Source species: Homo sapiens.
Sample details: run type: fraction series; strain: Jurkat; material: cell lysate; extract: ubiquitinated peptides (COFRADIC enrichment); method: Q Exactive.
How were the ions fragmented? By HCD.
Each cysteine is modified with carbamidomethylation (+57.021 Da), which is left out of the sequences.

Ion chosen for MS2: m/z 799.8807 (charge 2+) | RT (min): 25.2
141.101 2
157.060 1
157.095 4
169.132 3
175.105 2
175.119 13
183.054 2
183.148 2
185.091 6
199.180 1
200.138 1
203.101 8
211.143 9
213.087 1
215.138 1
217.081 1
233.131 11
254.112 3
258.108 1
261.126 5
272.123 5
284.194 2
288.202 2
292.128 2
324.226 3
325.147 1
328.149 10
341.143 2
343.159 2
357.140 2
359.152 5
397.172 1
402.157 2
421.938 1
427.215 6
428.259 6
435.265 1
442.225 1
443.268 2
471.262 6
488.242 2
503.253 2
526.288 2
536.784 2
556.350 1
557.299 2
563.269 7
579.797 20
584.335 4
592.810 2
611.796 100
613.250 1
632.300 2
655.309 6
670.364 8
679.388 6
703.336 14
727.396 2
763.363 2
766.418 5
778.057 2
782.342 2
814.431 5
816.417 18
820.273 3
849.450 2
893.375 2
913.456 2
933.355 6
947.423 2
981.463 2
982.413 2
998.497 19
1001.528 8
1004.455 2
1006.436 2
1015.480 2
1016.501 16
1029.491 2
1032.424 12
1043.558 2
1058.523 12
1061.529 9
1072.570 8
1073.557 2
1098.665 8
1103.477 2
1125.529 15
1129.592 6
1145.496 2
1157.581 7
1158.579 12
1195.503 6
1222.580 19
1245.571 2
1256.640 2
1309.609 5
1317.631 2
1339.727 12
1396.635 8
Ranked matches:
* TTSSPPDM(+15.99)SPFFLR: 99%
Mods: oxidation on M8 | Theoretical neutral mass: 1597.7446 Da | Mass error: +1.4 ppm | Matched intensity: 44% | From protein: E3 ubiquitin-protein ligase UBR4 (UBR4, Q5T4S7) | Species: Homo sapiens | Measured neutral mass: 1597.747 Da
Assigned peaks: 175.105 -> a2, 175.119 -> y1, 185.091 -> b2-H2O, 203.101 -> b2, 272.123 -> b3-H2O, 288.202 -> y2, 359.152 -> b4-H2O, 397.172 -> int. SPPD, 435.265 -> y3, 563.269 -> y9²⁺, 579.797 -> y10-CH4SO²⁺, 611.796 -> y10²⁺, 655.309 -> y11²⁺, 679.388 -> y5, 766.418 -> y6, 849.450 -> y7-CH4SO, 913.456 -> y7, 1061.529 -> y9-CH4SO, 1125.529 -> y9, 1158.579 -> y10-CH4SO, 1222.580 -> y10, 1309.609 -> y11, 1396.635 -> y12